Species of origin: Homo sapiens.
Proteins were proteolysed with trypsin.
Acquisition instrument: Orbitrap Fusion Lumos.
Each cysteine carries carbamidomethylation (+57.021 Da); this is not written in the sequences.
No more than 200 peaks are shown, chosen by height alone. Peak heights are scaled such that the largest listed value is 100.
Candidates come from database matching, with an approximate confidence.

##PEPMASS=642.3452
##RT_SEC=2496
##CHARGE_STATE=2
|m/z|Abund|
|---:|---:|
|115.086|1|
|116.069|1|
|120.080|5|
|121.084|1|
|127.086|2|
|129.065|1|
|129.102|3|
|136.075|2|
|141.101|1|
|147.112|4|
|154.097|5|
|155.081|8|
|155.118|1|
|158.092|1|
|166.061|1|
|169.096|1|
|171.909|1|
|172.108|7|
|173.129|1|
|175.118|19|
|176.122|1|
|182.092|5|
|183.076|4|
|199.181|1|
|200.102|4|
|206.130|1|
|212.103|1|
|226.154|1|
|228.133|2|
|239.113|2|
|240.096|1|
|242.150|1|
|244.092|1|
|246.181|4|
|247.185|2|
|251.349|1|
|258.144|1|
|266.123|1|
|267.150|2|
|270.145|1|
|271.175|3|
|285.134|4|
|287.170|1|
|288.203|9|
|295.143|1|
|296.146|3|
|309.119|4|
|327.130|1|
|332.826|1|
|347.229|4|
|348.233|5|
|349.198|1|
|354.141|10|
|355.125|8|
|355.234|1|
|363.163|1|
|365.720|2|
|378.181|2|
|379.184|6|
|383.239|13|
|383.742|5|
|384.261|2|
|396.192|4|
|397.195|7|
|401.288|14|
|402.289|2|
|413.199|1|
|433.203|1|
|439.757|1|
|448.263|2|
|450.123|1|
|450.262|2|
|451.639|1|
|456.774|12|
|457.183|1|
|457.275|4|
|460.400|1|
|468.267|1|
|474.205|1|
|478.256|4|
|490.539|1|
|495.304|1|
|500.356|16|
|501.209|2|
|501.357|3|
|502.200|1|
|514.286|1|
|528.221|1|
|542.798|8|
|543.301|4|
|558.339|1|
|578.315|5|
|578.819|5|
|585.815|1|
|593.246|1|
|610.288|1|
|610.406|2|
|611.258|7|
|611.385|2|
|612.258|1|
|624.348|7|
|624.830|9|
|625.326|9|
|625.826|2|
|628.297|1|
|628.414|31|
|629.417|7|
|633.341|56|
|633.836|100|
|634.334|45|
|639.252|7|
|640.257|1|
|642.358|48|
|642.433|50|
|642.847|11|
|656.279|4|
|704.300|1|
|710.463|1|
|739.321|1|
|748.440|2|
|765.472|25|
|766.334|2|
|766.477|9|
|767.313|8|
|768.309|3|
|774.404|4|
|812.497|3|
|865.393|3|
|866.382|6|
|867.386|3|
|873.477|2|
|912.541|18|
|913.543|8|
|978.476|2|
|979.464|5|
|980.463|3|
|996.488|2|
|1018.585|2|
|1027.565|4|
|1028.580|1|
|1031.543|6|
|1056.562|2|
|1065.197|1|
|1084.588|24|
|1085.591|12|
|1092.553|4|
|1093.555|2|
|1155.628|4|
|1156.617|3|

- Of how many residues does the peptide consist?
  Peptide length = 11 residues.

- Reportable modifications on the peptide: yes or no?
  No modifications to list.

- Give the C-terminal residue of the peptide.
  Residue: arginine (R).

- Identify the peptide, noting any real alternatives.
  QAGDFHQVIIR
Match confidence: 0.99
Next best: n/a

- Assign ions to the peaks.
  175.118	y1
288.203	y2
401.288	y3
500.356	y4
628.414	y5
765.472	y6
383.239	y6++
912.541	y7
456.774	y7++
1027.565	y8
514.286	y8++
1084.588	y9
542.798	y9++
1155.628	y10
578.315	y10++
200.102	b2
656.279	b6
996.488	b9
158.092	y1-NH3
271.175	y2-NH3
384.261	y3-NH3
611.385	y5-NH3
748.440	y6-NH3
448.263	y7-NH3++
182.092	b2-H2O
183.076	b2-NH3
239.113	b3-H2O
240.096	b3-NH3
354.141	b4-H2O
355.125	b4-NH3
501.209	b5-H2O
639.252	b6-NH3
767.313	b7-NH3
865.393	b8-H2O
866.382	b8-NH3
433.203	b8-H2O++
978.476	b9-H2O
979.464	b9-NH3
1092.553	b10-NH3
172.108	a2
633.341	precursor-H2O++
633.836	precursor-NH3++
129.065	int. AG
228.133	int. QV
244.092	int. AGD
266.123	int. HQ
285.134	int. FH
457.183	int. GDFH
528.221	int. DFHQ
120.080	imm F
121.084	imm F 13C
176.122	y1 13C
383.742	y6++ 13C
402.289	y3 13C
457.275	y7++ 13C
501.357	y4 13C
543.301	y9++ 13C
578.819	y10++ 13C
629.417	y5 13C
634.334	precursor-NH3++ 13C
640.257	b6-NH3 13C
766.477	y6 13C
768.309	b7-NH3 13C
867.386	b8-NH3 13C
913.543	y7 13C
980.463	b9-NH3 13C
1085.591	y9 13C
1093.555	b10-NH3 13C

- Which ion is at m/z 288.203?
  Peak at m/z 288.203, assigned y2: the last 2 residues (IR), charge 1+.

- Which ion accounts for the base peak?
  At m/z 633.836: precursor-NH3++, corresponding to the whole peptide after loss of ammonia.